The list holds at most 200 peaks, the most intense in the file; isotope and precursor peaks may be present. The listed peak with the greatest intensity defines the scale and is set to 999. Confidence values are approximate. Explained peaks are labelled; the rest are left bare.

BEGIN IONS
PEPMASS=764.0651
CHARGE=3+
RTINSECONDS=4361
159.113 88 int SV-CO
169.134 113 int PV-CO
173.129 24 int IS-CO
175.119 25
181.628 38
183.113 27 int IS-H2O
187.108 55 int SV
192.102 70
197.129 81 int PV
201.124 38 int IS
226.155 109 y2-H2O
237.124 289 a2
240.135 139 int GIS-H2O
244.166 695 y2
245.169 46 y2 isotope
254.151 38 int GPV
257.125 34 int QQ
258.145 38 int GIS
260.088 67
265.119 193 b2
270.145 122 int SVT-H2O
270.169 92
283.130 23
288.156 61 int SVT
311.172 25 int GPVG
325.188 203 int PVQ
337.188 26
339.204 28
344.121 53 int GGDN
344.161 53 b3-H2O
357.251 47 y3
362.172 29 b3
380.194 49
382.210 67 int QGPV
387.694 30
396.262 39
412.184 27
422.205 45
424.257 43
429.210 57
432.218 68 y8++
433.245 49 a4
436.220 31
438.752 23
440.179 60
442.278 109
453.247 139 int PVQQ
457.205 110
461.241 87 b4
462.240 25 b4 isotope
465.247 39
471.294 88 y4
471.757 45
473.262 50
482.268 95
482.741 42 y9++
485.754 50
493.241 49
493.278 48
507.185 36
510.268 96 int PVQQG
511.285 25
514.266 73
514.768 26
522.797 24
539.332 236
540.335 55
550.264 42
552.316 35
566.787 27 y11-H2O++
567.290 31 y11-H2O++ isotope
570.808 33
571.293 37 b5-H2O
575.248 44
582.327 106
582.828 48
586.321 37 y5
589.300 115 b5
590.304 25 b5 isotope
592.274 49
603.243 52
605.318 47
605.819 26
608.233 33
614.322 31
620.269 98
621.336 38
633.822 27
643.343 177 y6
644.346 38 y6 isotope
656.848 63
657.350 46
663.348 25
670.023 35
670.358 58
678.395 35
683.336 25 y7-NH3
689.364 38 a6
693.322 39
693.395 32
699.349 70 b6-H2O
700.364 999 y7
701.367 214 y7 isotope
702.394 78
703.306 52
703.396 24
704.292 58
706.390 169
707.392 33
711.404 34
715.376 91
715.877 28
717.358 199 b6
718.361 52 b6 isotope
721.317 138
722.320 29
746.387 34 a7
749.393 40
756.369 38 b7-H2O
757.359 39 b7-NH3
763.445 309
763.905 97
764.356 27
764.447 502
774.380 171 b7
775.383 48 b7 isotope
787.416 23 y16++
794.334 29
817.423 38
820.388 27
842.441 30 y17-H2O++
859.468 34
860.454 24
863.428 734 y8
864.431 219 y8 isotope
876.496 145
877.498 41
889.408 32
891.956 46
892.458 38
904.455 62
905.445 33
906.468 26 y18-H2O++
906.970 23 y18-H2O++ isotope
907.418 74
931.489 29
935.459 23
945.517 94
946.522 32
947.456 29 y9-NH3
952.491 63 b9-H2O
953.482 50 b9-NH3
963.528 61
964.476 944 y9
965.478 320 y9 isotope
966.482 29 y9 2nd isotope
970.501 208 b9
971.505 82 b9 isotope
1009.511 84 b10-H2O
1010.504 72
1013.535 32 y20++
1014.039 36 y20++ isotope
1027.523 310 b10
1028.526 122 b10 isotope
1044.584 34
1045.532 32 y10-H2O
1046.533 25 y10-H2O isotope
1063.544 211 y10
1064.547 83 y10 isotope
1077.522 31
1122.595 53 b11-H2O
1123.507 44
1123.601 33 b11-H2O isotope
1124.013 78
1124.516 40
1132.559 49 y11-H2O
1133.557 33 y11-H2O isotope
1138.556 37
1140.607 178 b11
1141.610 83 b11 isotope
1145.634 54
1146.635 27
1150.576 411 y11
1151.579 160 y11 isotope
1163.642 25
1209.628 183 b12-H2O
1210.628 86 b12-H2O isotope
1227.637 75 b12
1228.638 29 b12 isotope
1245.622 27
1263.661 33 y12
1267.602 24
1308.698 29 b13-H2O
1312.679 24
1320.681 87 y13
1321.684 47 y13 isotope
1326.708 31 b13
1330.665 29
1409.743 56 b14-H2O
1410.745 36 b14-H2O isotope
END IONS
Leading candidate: YTPVQQGPVGISVTYGGDNIPK
Probability correct: 99%
Chemical formula: C103H160N26O33 | Explained intensity: 65% | Bonds covered: 18 of 21 | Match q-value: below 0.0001 | Order not fixed by the main ion series: Y1-T2, P8-V9, P21-K22

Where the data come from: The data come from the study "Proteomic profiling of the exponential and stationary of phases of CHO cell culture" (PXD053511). Organism of origin: Cricetulus griseus. Experimental condition: strain: CHO-K1GS (non-antibody producing); material: cell pellet; medium: CD FortiCHO with 4 mM L-glutamine; treatment: cycloheximide before harvest; dose: 100 µg/ml for 5 min; time: 96 h (exponential phase). Digestion was done with trypsin. Spectra were recorded on Orbitrap Eclipse using HCD fragmentation.